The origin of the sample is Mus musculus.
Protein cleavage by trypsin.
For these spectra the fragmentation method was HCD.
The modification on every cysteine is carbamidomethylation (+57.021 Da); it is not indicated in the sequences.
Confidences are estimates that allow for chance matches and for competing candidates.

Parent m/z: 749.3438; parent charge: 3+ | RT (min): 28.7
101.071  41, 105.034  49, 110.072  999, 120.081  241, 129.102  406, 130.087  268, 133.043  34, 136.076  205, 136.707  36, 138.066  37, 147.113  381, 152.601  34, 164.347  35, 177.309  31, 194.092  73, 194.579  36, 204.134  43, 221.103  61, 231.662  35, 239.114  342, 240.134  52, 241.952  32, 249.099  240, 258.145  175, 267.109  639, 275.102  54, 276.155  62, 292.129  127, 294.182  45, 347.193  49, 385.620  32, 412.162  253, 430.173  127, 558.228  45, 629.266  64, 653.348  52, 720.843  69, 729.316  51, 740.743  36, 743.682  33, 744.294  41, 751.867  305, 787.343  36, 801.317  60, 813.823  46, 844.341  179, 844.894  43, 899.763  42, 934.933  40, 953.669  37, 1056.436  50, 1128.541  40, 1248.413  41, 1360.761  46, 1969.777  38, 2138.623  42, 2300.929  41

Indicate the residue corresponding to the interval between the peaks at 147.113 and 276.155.
The residue mass of glutamate (E) is 129.043, which matches the gap of 129.042.

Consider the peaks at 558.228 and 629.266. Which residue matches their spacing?
Subtraction gives 71.038, which matches the residue mass of alanine (A) (71.037).

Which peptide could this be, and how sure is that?
HEYQAN[Deamidated]GPEDLNRTCIAEK (confidence 99%)

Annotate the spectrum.
101.071 is immonium Q, 110.072 is immonium H, 129.102 is y_1-H2O, 130.087 is y_1-NH3, 133.043 is immonium C(cam), 136.076 is immonium Y, 147.113 is y_1, 239.114 is a_2, 249.099 is b_2-H2O, 258.145 is y_2-H2O, 267.109 is b_2, 276.155 is y_2, 292.129 is int. YQ, 347.193 is y_3, 412.162 is b_3-H2O, 430.173 is b_3, 558.228 is b_4, 629.266 is b_5, 744.294 is b_6, 751.867 is y_13++, 801.317 is b_7, 844.894 is y_15++

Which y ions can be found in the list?
y1, y2, y3, y13 and y15.

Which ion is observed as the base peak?
The annotation at m/z 110.072 is immonium H, which stands for the immonium ion of histidine.

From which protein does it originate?
Destrin (Dstn, Q9R0P5), residues 133 to 151.

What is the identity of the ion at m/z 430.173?
m/z 430.173, ion b_3, the first 3 residues (HEY), charge 1+.